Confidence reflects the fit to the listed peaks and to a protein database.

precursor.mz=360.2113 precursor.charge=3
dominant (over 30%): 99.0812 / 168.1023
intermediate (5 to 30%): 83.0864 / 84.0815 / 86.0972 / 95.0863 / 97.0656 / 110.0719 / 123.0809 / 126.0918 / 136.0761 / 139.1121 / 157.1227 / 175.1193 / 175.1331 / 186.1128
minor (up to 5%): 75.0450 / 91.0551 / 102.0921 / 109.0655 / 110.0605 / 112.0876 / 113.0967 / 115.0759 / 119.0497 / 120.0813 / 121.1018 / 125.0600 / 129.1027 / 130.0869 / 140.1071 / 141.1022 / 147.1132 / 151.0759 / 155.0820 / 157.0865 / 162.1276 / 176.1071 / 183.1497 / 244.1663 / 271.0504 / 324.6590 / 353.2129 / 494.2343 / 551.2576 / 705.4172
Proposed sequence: YPIHRPAPK (low, 45%)
Fragment matches:
- 147.1132: y1 +K
- 244.1663: y2 +P
- 705.4172: y6
- 353.2129: y6^2
- 129.1027: y1-H2O
- 130.0869: y1-NH3
- 84.0815: imm K-NH3
- 86.0972: imm L/I
- 110.0719: imm H
- 112.0876: imm R-NH3
- 136.0761: imm Y

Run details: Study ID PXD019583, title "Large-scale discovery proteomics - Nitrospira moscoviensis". The sample was sourced from Nitrospira moscoviensis. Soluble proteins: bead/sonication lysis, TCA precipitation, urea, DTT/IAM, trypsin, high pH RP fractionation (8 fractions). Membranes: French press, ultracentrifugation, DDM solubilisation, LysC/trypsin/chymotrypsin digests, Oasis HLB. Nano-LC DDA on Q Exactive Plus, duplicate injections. Experimental condition: strain: M-1; genome: NZ_CP011801.1; material: cells; medium: NOB mineral salts medium with nitrite; setting: membrane bioreactor, steady state; extract: membrane protein fraction (DDM solubilised). Protein cleavage by trypsin.